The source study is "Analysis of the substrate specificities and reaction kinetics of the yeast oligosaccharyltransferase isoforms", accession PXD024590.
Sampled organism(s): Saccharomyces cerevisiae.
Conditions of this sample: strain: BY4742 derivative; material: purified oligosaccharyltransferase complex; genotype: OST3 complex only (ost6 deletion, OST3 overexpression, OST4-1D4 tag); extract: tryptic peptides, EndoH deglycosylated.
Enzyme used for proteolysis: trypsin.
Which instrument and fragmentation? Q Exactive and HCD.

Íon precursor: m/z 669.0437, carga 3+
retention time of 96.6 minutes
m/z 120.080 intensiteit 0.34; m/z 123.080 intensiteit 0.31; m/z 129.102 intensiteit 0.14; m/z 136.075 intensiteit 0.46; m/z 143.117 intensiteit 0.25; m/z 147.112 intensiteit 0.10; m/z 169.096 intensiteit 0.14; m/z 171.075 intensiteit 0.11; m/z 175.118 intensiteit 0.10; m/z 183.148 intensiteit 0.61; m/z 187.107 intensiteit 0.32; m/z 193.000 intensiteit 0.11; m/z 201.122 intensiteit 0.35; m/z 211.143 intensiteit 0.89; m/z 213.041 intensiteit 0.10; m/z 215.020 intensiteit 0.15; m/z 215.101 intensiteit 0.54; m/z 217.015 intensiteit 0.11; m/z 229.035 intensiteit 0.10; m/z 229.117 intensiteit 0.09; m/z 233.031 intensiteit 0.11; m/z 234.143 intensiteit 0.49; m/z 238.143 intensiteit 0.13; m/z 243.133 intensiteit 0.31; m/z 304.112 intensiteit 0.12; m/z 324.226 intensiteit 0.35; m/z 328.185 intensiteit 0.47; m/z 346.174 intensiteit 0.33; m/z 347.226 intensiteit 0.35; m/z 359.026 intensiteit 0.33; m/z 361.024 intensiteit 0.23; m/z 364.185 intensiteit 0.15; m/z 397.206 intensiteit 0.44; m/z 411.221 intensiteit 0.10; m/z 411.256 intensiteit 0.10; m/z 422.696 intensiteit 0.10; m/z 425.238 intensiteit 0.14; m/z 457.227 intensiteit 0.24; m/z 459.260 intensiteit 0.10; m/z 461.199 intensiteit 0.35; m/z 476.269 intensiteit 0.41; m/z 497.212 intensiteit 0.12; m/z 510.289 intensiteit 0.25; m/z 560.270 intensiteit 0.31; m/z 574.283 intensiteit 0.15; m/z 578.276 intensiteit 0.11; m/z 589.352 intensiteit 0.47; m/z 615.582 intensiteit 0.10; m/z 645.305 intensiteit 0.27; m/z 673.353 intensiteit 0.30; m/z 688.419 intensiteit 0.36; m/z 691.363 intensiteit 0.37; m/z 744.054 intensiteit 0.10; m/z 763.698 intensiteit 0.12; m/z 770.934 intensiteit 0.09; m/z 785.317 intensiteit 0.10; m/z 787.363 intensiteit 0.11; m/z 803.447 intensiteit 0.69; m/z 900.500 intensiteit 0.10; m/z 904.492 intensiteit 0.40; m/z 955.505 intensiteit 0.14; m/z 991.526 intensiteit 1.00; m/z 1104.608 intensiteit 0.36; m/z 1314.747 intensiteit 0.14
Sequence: VDIYSLPLISTDVLEISK (confidence 99%)
Calculated monoisotopic mass: 2004.1031 Da
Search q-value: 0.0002
Protein: Nucleoporin POM152 (POM152, P39685)
Protein's organism: Saccharomyces cerevisiae
Measured neutral mass: 2004.109 Da
Residues the ladder does not order: V1-D2, Y4-S5, P7-L8
Fragment matches:
129.102: y1-18
136.075: Imm-Y
147.112: y1
183.148: int LP-28
187.107: a2
201.122: int SL
211.143: int LP
215.101: b2
229.117: int DI
234.143: y2
243.133: int LE
304.112: int STD
324.226: int LPL
328.185: b3
346.174: int IYS-18
347.226: y3
364.185: int IYS
411.256: int SLPL
457.227: int DVLE
476.269: y4
560.270: b5-18
578.276: b5
589.352: y5
673.353: b6-18
688.419: y6
691.363: b6
803.447: y7
904.492: y8
991.526: y9
1104.608: y10
1314.747: y12